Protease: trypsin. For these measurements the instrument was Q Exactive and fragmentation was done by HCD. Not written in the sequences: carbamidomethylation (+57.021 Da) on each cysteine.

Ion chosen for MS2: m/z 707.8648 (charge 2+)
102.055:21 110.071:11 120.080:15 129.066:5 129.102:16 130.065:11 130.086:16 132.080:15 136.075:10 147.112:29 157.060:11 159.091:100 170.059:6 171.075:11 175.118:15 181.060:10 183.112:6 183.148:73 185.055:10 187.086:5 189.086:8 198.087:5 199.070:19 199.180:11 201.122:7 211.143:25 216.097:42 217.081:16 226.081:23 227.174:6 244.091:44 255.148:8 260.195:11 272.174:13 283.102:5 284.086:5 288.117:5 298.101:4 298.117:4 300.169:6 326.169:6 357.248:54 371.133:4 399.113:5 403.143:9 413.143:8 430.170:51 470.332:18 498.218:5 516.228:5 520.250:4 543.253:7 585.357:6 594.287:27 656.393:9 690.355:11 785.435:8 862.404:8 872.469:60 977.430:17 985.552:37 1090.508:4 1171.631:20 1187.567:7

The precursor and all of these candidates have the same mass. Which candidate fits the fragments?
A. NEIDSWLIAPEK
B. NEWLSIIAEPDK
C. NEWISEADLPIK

Choice C, NEWISEADLPIK.

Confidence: 99%
Fragment matches: {"147.112": "y1 +K", "260.195": "y2 +I", "357.248": "y3 +P", "470.332": "y4 +L", "585.357": "y5 +D", "656.393": "y6 +A", "785.435": "y7 +E", "872.469": "y8 +S", "985.552": "y9 +I", "1171.631": "y10 +W", "244.091": "b2 +NE", "430.170": "b3 +W", "543.253": "b4 +I", "129.102": "y1-H2O", "130.086": "y1-NH3", "226.081": "b2-H2O", "413.143": "b3-NH3", "216.097": "a2", "183.112": "internal-IS-H2O", "183.148": "internal-LP-CO", "189.086": "internal-SE-CO", "199.070": "internal-SE-H2O", "201.122": "internal-IS", "211.143": "internal-LP", "217.081": "internal-SE", "272.174": "internal-WI-CO", "288.117": "internal-SEA", "300.169": "internal-WI", "326.169": "internal-DLP", "403.143": "internal-SEAD", "102.055": "Imm-E", "159.091": "Imm-W"}